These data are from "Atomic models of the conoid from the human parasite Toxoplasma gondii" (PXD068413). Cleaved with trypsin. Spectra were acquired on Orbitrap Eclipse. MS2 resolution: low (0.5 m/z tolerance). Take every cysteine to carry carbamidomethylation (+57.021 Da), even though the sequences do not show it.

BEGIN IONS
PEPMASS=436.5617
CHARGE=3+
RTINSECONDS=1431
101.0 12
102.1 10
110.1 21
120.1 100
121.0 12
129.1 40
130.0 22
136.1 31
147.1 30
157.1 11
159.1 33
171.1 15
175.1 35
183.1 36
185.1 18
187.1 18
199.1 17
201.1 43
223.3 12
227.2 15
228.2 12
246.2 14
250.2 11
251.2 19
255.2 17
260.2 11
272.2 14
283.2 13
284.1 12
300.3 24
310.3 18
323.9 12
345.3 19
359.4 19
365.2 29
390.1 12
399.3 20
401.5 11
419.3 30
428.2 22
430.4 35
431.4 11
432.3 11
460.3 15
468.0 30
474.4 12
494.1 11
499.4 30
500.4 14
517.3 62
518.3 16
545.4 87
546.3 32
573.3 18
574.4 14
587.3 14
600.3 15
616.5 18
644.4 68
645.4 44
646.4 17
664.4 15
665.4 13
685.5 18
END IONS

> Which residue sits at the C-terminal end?
Arginine, symbol R.

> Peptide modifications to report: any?
No modifications to list.

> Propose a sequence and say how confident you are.
SRESLAFSASPR
Certainty: 99%

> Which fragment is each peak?
120.1  imm F
644.4  b6
517.3  y5
175.1  y1
430.4  y4
359.4  y3
345.3  a3
573.3  b5
518.3  y5 isotope
664.4  y6
227.2  b2-NH3
460.3  b4
272.2  y2
431.4  y4 isotope

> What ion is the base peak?
You are looking at imm F at m/z 120.1, which corresponds to the immonium ion of phenylalanine.

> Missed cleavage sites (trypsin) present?
1 found, after R2.

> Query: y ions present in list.
y1, y2, y3, y4, y5 and y6.